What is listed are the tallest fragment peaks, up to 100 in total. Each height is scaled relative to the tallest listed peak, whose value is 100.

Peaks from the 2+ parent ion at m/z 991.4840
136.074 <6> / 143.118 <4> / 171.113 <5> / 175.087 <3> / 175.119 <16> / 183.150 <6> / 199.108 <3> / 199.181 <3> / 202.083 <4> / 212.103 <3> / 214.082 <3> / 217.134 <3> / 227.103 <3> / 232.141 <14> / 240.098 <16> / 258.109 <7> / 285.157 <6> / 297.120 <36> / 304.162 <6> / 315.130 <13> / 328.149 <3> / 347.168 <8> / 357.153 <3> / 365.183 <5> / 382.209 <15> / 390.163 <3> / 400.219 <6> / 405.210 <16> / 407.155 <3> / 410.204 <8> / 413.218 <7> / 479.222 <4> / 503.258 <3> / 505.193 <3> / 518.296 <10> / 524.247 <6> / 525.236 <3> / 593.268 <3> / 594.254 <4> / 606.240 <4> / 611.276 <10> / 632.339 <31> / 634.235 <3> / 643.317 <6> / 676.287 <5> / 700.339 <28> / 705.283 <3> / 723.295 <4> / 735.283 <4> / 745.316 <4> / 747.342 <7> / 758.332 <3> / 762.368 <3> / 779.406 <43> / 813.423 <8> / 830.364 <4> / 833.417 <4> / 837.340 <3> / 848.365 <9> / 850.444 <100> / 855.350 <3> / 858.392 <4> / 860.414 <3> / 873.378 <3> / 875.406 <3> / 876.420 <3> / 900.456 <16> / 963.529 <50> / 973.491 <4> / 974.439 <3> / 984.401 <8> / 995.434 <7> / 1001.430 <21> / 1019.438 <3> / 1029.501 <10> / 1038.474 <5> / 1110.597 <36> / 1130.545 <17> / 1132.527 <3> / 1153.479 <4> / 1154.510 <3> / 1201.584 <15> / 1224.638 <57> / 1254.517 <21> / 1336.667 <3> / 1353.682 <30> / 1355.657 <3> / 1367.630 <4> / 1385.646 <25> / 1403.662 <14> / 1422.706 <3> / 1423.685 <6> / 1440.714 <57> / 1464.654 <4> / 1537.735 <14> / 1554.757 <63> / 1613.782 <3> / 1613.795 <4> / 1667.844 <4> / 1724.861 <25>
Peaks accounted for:
  850.444 y7
  1554.757 y13
  1224.638 y10
  1440.714 y12
  963.529 y8
  779.406 y6
  297.120 b3-H2O
  1110.597 y9
  632.339 y5
  1353.682 y11
  1724.861 y15
  1001.430 b9-H2O
  175.119 y1
  240.098 b2-H2O
  405.210 y3
  1537.735 y13-NH3
  315.130 b3
  518.296 y4
  611.276 b6-H2O
  410.204 b4-H2O
  413.218 internal QGLN
  258.109 b2
  524.247 b5-H2O
  285.157 internal GLN
  1423.685 y12-NH3
  304.162 y2
  171.113 internal GL
  143.118 internal GL-CO
  833.417 y7-NH3
  202.083 internal NS
  1667.844 y14
  758.332 b7
  855.350 b8-NH3
  1019.438 b9
  1422.706 y12-H2O
  1132.527 b10
  1336.667 y11-NH3
  525.236 b5-NH3
What it could be: {"EQGLNSENFIAFNLTER": "very strong"}
Mods: none | Molecular formula: C86H132N24O30 | Theoretical neutral mass: 1980.9541 Da | Explained intensity: 65% | Backbone bonds with an ion: 15 of 16 | Measured neutral mass: 1980.953 Da

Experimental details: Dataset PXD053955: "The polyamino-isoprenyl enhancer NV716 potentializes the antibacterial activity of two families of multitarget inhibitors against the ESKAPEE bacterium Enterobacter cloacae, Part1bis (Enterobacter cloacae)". The sample is from Enterobacter cloacae. Conditions of this sample: strain: ATCC 23355; material: cell lysate; extract: streptavidin enrichment of click-labelled proteins. Protease for the digest: trypsin. MS/MS acquired on Q Exactive Plus. Where isotope peaks gave a fragment's charge, it was converted to its singly charged m/z.